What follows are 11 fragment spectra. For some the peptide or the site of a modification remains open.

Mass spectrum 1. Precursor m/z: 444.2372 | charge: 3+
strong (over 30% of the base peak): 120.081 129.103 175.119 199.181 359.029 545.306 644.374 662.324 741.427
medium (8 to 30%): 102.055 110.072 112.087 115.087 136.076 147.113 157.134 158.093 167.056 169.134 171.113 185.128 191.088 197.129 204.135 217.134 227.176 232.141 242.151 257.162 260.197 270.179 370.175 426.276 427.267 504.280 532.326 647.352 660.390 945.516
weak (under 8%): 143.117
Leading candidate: DREEIALIESR 0.60; LLVNDEPFDLR 0.10; none of these 0.30
More than one sequence is compatible with the scan.
What each peak is for the leading candidate: 175.119: y1; 158.093: y1-17; 102.055: Imm-E; 504.280: y4; 112.087: Imm-R-17

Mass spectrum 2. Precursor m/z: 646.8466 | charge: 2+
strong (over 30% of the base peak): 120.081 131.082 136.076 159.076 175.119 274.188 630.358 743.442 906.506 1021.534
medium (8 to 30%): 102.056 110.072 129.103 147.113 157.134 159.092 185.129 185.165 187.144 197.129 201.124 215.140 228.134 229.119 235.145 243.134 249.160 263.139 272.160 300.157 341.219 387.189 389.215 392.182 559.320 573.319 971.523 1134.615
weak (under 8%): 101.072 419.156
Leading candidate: SALDYLAAVDVR 0.99
Elemental formula: C57H93N15O19 | Mass error: +1.1 ppm | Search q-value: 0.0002
What each peak is: 274.188: y2; 630.358: y6; 136.076: Imm-Y; 743.442: y7; 1021.534: y9; 906.506: y8; 159.076: b2; 175.119: y1; 131.082: a2; 559.320: y5; 229.119: internal LD; 387.189: b4; 272.160: b3; 201.124: internal LD-28; 392.182: internal LDY; 389.215: y3; 300.157: internal ALD; 157.134: internal AL-28; 1134.615: y10; 185.129: internal AL

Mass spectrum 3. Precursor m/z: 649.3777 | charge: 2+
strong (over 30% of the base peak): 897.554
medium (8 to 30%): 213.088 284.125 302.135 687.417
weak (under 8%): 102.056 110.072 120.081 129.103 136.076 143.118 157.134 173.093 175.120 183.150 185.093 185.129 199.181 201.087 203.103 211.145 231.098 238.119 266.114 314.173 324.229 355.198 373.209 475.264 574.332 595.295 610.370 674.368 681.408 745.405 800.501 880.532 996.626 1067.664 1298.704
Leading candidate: ETAVPILVQTAR 0.99
Elemental formula: C57H100N16O18 | Mass error: +0.5 ppm | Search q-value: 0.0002
What each peak is: 897.554: y8; 284.125: b3-18; 302.135: b3; 213.088: b2-18; 687.417: y6; 175.120: y1; 183.150: internal PI-28; 574.332: y5; 211.145: internal PI; 1067.664: y10; 231.098: b2; 800.501: y7; 324.229: internal PIL; 102.056: a1; 475.264: y4; 996.626: y9; 173.093: internal TA; 880.532: y8-17; 203.103: a2

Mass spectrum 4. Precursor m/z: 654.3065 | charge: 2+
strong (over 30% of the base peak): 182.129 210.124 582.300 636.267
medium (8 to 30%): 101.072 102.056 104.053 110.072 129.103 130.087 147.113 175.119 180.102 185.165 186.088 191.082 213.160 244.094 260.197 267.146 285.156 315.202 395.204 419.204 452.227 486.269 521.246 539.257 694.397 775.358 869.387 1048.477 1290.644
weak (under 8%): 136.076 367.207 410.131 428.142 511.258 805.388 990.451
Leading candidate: [-17.0265]-QGEENYKDTLK 0.60; IGM[+15.9949]NTTYSGGYK 0.10; none of these 0.30
More than one sequence is compatible with the scan.
What each peak is for the leading candidate: 129.103: y1-18; 147.113: y1; 130.087: y1-17; 102.056: Imm-E; 101.072: Imm-Q; 260.197: y2; 136.076: Imm-Y

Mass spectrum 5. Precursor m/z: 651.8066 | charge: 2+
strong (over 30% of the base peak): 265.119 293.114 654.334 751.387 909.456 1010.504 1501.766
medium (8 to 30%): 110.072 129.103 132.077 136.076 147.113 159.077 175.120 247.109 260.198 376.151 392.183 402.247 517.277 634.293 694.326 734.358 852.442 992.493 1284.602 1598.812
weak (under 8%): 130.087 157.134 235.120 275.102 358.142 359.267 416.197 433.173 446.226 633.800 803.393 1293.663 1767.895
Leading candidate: EYTGTPHDLNR 0.99
Elemental formula: C55H83N17O20 | Mass error: -1.1 ppm | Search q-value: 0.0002
What each peak is: 265.119: a2; 1010.504: y9; 751.387: y6; 293.114: b2; 909.456: y8; 654.334: y5; 402.247: y3; 175.120: y1; 110.072: Imm-H; 517.277: y4; 136.076: Imm-Y; 992.493: y9-18; 852.442: y7; 159.077: internal TG; 376.151: b3-18; 734.358: y6-17; 235.120: internal PH; 275.102: b2-18; 446.226: y8-18^2+; 433.173: b4-18

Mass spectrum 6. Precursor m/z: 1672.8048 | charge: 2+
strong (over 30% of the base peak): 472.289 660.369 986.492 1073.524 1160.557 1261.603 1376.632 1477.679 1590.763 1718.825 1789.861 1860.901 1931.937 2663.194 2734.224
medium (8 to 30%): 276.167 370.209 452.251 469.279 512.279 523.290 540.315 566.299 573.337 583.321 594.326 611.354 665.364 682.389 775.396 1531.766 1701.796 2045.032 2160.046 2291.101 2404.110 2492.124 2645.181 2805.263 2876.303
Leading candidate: GVVNVAAAGNSNMDLAAAQLTDTSSPNDSTPVTR 0.99
Elemental formula: C136H226N42O54S | Mass error: +0.0 ppm | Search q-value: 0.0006
What each peak is: 986.492: y9; 1860.901: y18; 1261.603: y12; 1789.861: y17; 1477.679: y14; 660.369: y6; 472.289: y4; 1931.937: y19; 1590.763: y15; 1718.825: y16; 1376.632: y13; 1073.524: y10; 1160.557: y11; 2160.046: y21; 1701.796: y16-17; 682.389: b8; 370.209: b4; 611.354: b7; 2045.032: y20; 469.279: b5; 2291.101: y22; 276.167: y2; 540.315: b6; 775.396: y7; 594.326: b7-17; 573.337: y5; 452.251: b5-17; 665.364: b8-17; 523.290: b6-17

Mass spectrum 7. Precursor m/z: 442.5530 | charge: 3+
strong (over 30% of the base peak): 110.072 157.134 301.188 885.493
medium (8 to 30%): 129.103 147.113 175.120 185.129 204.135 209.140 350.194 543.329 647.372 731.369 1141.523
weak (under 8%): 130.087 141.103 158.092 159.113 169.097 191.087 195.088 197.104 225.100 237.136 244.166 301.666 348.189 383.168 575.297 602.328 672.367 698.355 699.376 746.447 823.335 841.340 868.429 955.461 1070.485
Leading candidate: ALADSHGTGSQPGK 0.99
Elemental formula: C54H88N18O21 | Mass error: +0.0 ppm | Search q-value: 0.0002
What each peak is: 157.134: a2; 110.072: Imm-H; 301.188: y3; 129.103: y1-18; 731.369: y8; 1141.523: y12; 185.129: b2; 147.113: y1; 204.135: y2; 197.104: internal SH-28; 868.429: y9; 195.088: internal HG; 955.461: y10; 130.087: y1-17; 383.168: internal SHGT; 225.100: internal SH; 1070.485: y11

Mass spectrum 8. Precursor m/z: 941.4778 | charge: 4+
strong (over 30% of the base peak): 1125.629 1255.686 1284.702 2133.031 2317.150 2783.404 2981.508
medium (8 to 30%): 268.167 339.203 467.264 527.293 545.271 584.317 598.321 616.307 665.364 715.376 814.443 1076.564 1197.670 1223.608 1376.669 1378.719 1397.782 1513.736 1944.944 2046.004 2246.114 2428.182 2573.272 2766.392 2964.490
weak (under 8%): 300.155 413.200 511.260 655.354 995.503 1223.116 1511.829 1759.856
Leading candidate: TDVPVAAGAPTPLQQALSTGQFVHGQDGLGGHAGPPSAR 0.90
Elemental formula: C163H256N50O53 | Mass error: -1.4 ppm | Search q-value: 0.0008
What each peak is: 2783.404: y28; 2981.508: y30; 2133.031: y22; 2317.150: y24; 2246.114: y23; 1076.564: y12; 1513.736: y16; 2046.004: y21; 1376.669: y15; 339.203: internal PLQ; 1944.944: y20; 2428.182: y25-17; 467.264: internal PLQQ; 2573.272: y26; 268.167: internal PVA; 1223.608: y25^2+ iso1; 2766.392: y28-17; 2964.490: y30-17; 584.317: y6; 665.364: internal PTPLQQ; 527.293: y5; 413.200: b4; 1759.856: y18; 655.354: y7; 1223.116: y25^2+

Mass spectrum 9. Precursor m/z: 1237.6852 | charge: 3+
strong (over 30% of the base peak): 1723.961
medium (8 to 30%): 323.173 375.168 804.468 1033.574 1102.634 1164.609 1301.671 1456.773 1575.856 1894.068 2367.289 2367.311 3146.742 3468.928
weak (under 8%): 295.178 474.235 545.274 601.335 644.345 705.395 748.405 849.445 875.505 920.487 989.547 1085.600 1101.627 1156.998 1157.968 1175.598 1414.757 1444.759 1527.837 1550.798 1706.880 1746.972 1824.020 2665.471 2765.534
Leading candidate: ELPGPAPTALVANLPYNVAVPVLLHMLATFPTIDR 0.90
Elemental formula: C173H276N42O46S | Mass error: +1.8 ppm | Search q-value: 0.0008
What each peak is: 1723.961: y15; 1301.671: y11; 323.173: internal PGPA; 3468.928: y33; 2367.289: y21; 1164.609: y10; 3146.742: y29; 1033.574: y9; 375.168: internal PYN; 1894.068: y17; 1414.757: y12; 920.487: y8; 601.335: y5; 644.345: b7-18; 545.274: internal PYNVA; 849.445: y7; 2665.471: y24; 474.235: internal PYNV; 1527.837: y13; 748.405: y6

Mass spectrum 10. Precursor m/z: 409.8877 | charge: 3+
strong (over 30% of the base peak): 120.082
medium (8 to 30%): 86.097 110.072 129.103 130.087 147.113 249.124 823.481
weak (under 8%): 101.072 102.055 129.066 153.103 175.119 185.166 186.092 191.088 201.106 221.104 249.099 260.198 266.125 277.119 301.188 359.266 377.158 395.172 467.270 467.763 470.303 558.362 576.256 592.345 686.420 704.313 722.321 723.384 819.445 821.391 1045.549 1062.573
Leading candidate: FEQHQAQVIK 0.99
Elemental formula: C55H86N16O16 | Mass error: +0.4 ppm | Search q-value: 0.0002
What each peak is: 120.082: Imm-F; 86.097: Imm-L/I; 147.113: y1; 129.103: y1-18; 110.072: Imm-H; 130.087: y1-17; 823.481: y7; 249.124: a2; 101.072: Imm-Q; 260.198: y2; 558.362: y5; 1062.573: y9-18; 266.125: internal QH; 102.055: Imm-E; 686.420: y6; 377.158: internal EQH-18; 467.763: y8-17^2+; 277.119: b2; 470.303: y4-17; 395.172: internal EQH; 359.266: y3

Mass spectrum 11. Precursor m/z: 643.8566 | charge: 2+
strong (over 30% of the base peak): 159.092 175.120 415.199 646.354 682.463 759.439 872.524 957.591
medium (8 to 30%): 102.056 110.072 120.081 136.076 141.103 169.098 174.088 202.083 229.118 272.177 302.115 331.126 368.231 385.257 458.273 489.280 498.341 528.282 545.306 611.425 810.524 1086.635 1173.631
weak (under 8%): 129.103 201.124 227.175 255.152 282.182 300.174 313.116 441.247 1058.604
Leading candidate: IDWILTSPSVR 0.99
Elemental formula: C59H95N15O17 | Mass error: -3.4 ppm | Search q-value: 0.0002
What each peak is: 759.439: y7; 159.092: Imm-W; 646.354: y6; 415.199: b3; 872.524: y8; 175.120: y1; 545.306: y5; 272.177: internal WI-28; 302.115: internal DW; 458.273: y4; 229.118: b2; 528.282: b4; 1173.631: y10; 1058.604: y9; 201.124: a2; 300.174: internal WI; 441.247: y4-17; 227.175: internal IL

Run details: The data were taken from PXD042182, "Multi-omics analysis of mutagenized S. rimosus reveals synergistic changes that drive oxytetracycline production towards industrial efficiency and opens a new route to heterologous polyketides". The sample originates from Streptomyces rimosus subsp. rimosus. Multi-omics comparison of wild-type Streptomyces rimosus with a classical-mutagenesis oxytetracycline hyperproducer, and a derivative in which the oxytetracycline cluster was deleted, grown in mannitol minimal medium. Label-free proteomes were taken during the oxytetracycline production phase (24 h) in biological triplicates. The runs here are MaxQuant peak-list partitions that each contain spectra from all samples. Digestion was done with trypsin. Tandem mass spectra were obtained on Q Exactive HF. Peaks come from MaxQuant's processed lists, in which most multiply charged fragments are given as 1+.